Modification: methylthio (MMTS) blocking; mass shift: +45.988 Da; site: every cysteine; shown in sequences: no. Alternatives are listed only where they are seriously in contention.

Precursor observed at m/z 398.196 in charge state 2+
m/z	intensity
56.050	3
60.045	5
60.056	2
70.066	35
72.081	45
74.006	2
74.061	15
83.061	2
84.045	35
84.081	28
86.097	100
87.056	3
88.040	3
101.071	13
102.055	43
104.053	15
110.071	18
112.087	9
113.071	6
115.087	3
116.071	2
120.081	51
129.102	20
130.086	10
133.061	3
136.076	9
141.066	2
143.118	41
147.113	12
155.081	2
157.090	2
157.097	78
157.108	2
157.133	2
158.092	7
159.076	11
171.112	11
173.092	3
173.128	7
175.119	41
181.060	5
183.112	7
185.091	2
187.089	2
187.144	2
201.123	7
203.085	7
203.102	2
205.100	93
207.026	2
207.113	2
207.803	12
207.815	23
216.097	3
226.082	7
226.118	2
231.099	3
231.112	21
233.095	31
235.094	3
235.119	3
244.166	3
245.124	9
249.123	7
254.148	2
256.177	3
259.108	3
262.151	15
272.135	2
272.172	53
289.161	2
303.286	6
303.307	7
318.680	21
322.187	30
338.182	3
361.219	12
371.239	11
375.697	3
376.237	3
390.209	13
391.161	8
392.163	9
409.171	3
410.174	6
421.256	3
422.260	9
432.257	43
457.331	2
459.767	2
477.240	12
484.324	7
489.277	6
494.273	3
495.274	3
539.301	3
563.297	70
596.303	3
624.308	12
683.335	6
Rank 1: TMMAVSR
How sure: 0.98
Other candidates: nothing close
Matched intensity: 30%
Bond coverage: 5 of 6
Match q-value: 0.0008
Order not shown by the fragments: T1-M2
Ion assignments:
  60.045 imm S
  72.081 imm V
  74.061 a1
  104.053 imm M
  112.087 imm R-NH3
  157.108 y1-H2O
  158.092 y1-NH3
  175.119 y1
  205.100 a2
  233.095 b2
  245.124 y2-NH3
  262.151 y2
  361.219 y3
  432.257 y4
  563.297 y5

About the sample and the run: Organism: Mus musculus. Proteins were subjected to digestion with trypsin. The technique used to fragment the peptides was HCD.